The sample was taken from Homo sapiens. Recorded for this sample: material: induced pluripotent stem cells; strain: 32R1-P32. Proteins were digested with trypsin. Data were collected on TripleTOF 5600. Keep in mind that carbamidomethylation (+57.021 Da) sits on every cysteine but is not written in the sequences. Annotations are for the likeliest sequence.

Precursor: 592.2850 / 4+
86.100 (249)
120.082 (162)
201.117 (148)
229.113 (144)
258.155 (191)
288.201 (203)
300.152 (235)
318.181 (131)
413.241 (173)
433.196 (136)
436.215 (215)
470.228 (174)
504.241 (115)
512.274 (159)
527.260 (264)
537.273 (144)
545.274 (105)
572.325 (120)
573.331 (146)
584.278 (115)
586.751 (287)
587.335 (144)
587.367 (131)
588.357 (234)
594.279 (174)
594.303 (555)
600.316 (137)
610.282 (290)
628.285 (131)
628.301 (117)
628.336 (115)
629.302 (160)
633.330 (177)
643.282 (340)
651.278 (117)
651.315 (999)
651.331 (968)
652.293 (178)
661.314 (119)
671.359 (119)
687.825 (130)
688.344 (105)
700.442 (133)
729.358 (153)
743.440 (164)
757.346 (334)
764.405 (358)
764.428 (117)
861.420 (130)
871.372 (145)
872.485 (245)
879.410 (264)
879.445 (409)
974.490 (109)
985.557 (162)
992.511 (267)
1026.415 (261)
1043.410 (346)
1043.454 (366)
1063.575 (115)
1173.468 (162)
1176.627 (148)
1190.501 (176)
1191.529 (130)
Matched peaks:
537.273 → y4+
594.303 → y5+
651.315 → y6+
764.405 → y7+
879.445 → y8+
992.511 → y9+
1176.627 → y11+
258.155 → b2+
470.228 → b4+
527.260 → b5+
628.301 → b6+
757.346 → b7+
1043.454 → b10+
1190.501 → b11+
652.293 → b12++
687.825 → b13++
861.420 → y8-H2O+
974.490 → y9-H2O+
1026.415 → b10-NH3+
1173.468 → b11-NH3+
586.751 → b11-H2O++
643.282 → b12-H2O++
300.152 → int(ALD)
120.082 → immonium F
Match: RTPDGTENGDFLALDLGGTNFR (confident)
Calculated monoisotopic mass: 2365.1299 Da; Precursor error: -8.0 ppm; Bond coverage: 14 of 21; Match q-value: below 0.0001; Protein: Hexokinase-1 (HK1, P19367); Protein positions: 518-539; Precursor neutral mass: 2365.111 Da; Residues the ladder does not order: R1-T2, P3-D4, N8-D10, T19-R22